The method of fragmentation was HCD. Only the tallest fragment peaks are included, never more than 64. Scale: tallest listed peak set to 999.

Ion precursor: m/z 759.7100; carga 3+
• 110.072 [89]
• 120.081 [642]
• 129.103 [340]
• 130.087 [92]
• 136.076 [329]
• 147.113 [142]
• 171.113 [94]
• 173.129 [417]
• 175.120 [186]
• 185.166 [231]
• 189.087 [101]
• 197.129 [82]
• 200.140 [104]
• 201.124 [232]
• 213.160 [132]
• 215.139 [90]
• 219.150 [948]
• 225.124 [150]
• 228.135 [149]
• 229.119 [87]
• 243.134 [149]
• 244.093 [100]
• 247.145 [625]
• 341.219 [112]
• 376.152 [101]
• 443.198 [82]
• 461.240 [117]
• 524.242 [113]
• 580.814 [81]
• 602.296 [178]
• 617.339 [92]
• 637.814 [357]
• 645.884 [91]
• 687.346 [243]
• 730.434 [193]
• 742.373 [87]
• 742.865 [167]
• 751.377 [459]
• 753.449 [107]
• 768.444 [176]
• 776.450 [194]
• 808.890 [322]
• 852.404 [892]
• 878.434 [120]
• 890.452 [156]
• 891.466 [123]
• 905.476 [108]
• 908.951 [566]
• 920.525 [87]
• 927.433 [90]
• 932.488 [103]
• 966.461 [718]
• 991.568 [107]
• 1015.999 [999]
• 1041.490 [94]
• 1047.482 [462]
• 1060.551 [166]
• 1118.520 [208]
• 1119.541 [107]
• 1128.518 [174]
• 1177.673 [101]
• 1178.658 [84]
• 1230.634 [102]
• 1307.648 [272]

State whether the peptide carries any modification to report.
No, there is none to report.

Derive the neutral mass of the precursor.
The m/z less the proton mass (1.00728), all multiplied by 3, is 2276.108 Da.

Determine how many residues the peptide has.
21 residues.

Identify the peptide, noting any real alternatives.
- FVVDLSDQVAPTDIEEGMRVG, probability 99%

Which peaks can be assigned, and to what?
Imm-F at 120.081; internal VA at 171.113; internal LS-CO at 173.129; internal QV-CO at 200.140; internal LS at 201.124; internal IE-CO at 215.139; a2+ at 219.150; internal IE-H2O at 225.124; internal QV at 228.135; internal DL at 229.119; internal IE at 243.134; internal DQ at 244.093; b2+ at 247.145; b4+ at 461.240; y11++ at 602.296; y12++ at 637.814; y13++ at 687.346; y14-H2O++ at 742.373; y14-NH3++ at 742.865; y14++ at 751.377; y15++ at 808.890; y16++ at 852.404; y8+ at 890.452; y17++ at 908.951; y18++ at 966.461; y19++ at 1015.999

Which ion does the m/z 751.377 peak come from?
The ion at m/z 751.377 is y14++, corresponding to the last 14 residues (QVAPTDIEEGMRVG), charge 2+.

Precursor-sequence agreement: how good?
The calculated m/z equals 759.7071; accordingly, the error equals +3.8 ppm.